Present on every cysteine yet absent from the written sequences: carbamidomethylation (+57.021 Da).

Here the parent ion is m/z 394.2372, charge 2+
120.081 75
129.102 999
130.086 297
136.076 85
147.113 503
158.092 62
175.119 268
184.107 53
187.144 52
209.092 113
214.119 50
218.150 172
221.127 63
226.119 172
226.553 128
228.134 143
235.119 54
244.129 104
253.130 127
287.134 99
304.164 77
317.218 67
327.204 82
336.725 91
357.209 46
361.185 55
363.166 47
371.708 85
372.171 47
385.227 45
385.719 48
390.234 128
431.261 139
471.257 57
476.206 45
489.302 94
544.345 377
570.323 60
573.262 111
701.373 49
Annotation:
m/z 147.113: y1
m/z 218.150: y2
m/z 317.218: y3
m/z 431.261: y4
m/z 544.345: y5
m/z 336.725: y6 2+
m/z 244.129: b2
m/z 471.257: b4
m/z 570.323: b5
m/z 129.102: y1-H2O
m/z 130.086: y1-NH3
m/z 226.119: b2-H2O
m/z 385.719: p-NH3 2+
m/z 214.119: internal NV
m/z 228.134: internal LN
m/z 327.204: internal LNV
Putative IDs:
  DKLNVAK (prob. 0.99)
Mods: none; Precursor mass error: -0.1 ppm; Matched intensity: 63%; Backbone bonds with an ion: 6 of 6; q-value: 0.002; Source protein: M18 family aminopeptidase (Ferpe_0782, H9UBK6); Species: Fervidobacterium pennivorans; Observed mass: 786.460 Da

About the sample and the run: Organism(s): Fervidobacterium pennivorans DSM 9078. Sample conditions: strain: DSM 9078; genome: CP003260. Protease for the digest: trypsin. The spectra were recorded on Orbitrap Exploris 480.